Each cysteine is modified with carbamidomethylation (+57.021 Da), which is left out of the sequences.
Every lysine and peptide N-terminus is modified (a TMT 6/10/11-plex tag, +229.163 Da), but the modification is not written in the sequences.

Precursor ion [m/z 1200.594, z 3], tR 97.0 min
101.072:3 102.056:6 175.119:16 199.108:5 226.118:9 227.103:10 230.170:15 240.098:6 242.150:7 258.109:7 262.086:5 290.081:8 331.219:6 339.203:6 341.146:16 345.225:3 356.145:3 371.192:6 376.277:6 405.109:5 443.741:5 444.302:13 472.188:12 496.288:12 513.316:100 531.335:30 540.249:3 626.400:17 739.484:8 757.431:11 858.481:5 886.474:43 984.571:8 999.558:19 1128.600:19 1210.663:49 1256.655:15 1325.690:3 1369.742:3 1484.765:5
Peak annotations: 175.119: y1 +R; 345.225: y3 +GL; 513.316: y5 +PA; 626.400: y6 +L; 739.484: y7 +L; 984.571: y9 +NM; 1210.663: y11 +PE; 1325.690: y12 +D; 331.219: b1 +T; 444.302: b2 +L; 531.335: b3 +S; 757.431: b5 +PE; 886.474: b6 +E; 999.558: b7 +L; 1128.600: b8 +E; 1256.655: b9 +Q; 1369.742: b10 +L; 1484.765: b11 +D; 496.288: y5-NH3; 858.481: a6; 199.108: internal PE-CO; 226.118: internal PAG; 227.103: internal PE; 240.098: internal EQ-H2O; 242.150: internal QL; 258.109: internal EQ; 262.086: internal CE-CO; 290.081: internal CE; 339.203: internal LPAG; 341.146: internal PEN; 356.145: internal PEE; 371.192: internal LEQ; 405.109: internal DCE; 472.188: internal PENM; 101.072: imm Q; 102.056: imm E; 230.170: intact tag
Candidates, best first: {"TLSPEELEQLDCELQEMDPENMLLPAGLR": 0.99}
Modifications: only the fixed ones
Theoretical neutral mass: 3598.7408 Da
Matched intensity: 97%
Bond coverage: 18 of 28
Source protein: Tropomodulin-4 (Tmod4, Q9JLH8)
Protein's organism: Mus musculus
Neutral mass: 3598.760 Da
Stretches of unproven order: P4-E5, C12-M17, P19-E20, N21-M22, P25-A26, G27-L28

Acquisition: Material from Mus musculus was analysed. The sample: material: skeletal muscle. Enzyme used for proteolysis: trypsin. Acquisition was done on Q Exactive HF.